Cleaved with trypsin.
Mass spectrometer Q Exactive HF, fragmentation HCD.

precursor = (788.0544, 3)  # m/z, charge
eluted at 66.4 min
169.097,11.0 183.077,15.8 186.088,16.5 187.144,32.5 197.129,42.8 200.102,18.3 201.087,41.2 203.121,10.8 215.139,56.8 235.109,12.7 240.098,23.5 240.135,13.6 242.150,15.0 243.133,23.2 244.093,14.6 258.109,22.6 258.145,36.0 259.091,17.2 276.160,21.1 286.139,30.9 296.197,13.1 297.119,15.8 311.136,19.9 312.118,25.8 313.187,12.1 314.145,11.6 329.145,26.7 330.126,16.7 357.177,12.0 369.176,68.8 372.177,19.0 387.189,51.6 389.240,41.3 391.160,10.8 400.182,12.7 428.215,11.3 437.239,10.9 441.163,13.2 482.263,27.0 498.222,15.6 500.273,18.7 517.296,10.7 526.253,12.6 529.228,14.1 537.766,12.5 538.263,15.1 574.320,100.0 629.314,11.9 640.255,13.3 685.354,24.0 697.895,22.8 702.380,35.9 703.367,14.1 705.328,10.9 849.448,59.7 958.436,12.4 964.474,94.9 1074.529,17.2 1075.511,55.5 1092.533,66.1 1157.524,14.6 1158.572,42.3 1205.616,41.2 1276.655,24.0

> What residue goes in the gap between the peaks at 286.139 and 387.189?
The match is threonine (T): gap 101.050, residue mass 101.048.

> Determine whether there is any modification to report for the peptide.
No modification to report.

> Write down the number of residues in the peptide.
21 residues.

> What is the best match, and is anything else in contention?
#1 GDITLEEAEQALQDFQGQLEK, 0.99

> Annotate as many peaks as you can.
internal-EA-H2O 183.077
internal-QG 186.088
internal-IT-CO 187.144
internal-IT-H2O 197.129
internal-QA 200.102
internal-EA 201.087
internal-IT 215.139
internal-EQ-H2O 240.098
internal-LQ 242.150
internal-LE 243.133
internal-QD 244.093
internal-EQ 258.109
a3 258.145
internal-EE 259.091
b3 286.139
internal-AEQ-H2O 311.136
internal-QAL 313.187
internal-QGQ 314.145
internal-AEQ 329.145
internal-LQD 357.177
b4-H2O 369.176
internal-LEE 372.177
b4 387.189
y3 389.240
internal-QDF 391.160
internal-AEQA 400.182
internal-ALQD 428.215
b5-H2O 482.263
b5 500.273
y4 517.296
y9-H2O++ 537.766
y9-NH3++ 538.263
y5 574.320
b6 629.314
y6-NH3 685.354
y6 702.380
y7 849.448
b9 958.436
y8 964.474
y9-H2O 1074.529
y9-NH3 1075.511
y9 1092.533
b11 1157.524
y10 1205.616
y11 1276.655

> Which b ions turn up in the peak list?
b3, b4, b5, b6, b9 and b11.

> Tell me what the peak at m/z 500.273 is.
m/z: 500.273 | Ion: b5 | Description: the first 5 residues (GDITL), charge 1+

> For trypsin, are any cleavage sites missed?
No missed cleavages.

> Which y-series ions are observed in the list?
y3, y4, y5, y6, y7, y8, y9, y10 and y11.